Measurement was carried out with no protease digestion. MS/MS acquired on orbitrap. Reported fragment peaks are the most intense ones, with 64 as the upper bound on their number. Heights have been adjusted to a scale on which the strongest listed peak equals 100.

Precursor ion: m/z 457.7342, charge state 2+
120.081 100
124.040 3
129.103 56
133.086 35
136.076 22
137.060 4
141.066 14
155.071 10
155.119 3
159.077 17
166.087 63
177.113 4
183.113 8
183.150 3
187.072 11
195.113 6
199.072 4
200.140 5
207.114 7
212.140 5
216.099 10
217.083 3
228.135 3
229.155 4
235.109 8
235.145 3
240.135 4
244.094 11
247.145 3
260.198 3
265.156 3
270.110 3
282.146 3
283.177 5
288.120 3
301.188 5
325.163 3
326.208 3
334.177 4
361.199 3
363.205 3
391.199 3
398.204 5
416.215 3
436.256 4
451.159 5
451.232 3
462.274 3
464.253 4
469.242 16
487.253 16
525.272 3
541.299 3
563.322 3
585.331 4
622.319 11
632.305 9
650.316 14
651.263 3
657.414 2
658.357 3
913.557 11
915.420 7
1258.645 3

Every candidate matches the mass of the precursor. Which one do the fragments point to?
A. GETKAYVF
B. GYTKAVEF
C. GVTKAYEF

GETKAYVF, listed as A.

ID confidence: near certain
Fragment annotation: 120.08 is imm. F | 136.08 is imm. Y | 159.08 is a2 | 166.09 is y1 | 187.07 is b2 | 200.14 is int. KA | 207.11 is int. AY-CO | 235.11 is int. AY | 247.15 is y2-H2O | 265.16 is y2 | 270.11 is b3-H2O | 283.18 is int. TKA-H2O | 288.12 is b3 | 301.19 is int. TKA | 334.18 is int. AYV | 363.21 is int. KAY | 398.20 is b4-H2O | 416.22 is b4 | 462.27 is int. KAYV | 464.25 is int. TKAY | 469.24 is b5-H2O | 487.25 is b5 | 622.32 is a6 | 632.31 is b6-H2O | 650.32 is b6